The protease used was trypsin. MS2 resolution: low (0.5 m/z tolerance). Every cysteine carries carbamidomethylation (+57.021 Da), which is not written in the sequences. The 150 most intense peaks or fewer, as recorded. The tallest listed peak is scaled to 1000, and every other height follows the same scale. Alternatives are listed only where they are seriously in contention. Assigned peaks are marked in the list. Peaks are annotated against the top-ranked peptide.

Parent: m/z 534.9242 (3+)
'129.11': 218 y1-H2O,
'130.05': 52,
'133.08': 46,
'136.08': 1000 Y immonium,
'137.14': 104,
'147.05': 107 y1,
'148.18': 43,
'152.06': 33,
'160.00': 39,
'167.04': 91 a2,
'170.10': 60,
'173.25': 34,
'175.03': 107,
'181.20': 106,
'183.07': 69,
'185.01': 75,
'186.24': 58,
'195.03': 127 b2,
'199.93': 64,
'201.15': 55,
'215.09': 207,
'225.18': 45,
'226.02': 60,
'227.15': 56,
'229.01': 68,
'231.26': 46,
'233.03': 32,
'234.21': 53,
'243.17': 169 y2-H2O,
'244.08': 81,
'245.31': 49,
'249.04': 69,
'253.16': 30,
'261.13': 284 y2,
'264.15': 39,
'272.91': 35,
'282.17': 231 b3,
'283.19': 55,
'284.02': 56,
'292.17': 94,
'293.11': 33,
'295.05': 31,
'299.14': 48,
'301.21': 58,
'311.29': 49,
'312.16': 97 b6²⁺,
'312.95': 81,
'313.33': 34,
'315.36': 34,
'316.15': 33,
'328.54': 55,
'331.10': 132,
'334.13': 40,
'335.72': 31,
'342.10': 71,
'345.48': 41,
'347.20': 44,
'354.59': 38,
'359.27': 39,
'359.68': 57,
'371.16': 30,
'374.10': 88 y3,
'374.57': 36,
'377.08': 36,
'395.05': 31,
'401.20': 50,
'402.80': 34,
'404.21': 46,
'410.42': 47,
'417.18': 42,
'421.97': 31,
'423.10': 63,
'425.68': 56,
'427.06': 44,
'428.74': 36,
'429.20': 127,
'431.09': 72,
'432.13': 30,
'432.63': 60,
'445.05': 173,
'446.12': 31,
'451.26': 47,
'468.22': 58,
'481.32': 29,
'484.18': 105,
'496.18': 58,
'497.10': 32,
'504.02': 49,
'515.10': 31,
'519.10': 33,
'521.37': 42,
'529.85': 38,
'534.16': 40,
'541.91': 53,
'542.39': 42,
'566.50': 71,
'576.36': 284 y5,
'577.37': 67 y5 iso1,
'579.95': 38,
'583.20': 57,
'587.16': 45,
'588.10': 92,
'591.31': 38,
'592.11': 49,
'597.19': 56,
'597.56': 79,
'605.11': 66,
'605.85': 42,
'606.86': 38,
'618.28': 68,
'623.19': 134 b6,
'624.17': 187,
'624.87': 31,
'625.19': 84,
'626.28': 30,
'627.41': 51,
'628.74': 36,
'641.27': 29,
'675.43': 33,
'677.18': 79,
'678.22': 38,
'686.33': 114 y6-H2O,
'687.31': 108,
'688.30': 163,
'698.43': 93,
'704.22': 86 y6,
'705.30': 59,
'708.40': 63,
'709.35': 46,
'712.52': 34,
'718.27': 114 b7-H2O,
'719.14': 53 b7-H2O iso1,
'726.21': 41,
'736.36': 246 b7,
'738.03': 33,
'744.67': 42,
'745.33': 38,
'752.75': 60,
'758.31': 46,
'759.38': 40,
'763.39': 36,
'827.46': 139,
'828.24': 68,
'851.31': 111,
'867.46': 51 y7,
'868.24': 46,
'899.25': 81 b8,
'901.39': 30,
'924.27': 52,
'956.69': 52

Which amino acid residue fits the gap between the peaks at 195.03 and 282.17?
Measured gap 87.14 versus residue mass 87.03: a match to serine (S).

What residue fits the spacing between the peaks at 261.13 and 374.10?
The observed gap, 112.97, agrees with the residue mass of leucine or isoleucine (L/I), 113.08.

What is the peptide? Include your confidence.
  GHSPEDIYQMALNK, 99%

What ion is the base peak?
Peak m/z 136.08 -> Y immonium: the immonium ion of tyrosine.

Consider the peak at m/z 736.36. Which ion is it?
The peak at m/z 736.36 belongs to b7, i.e. the first 7 residues (GHSPEDI), charge 1+.

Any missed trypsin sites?
The peptide contains none.

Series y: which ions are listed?
y1, y2, y3, y5, y6 and y7.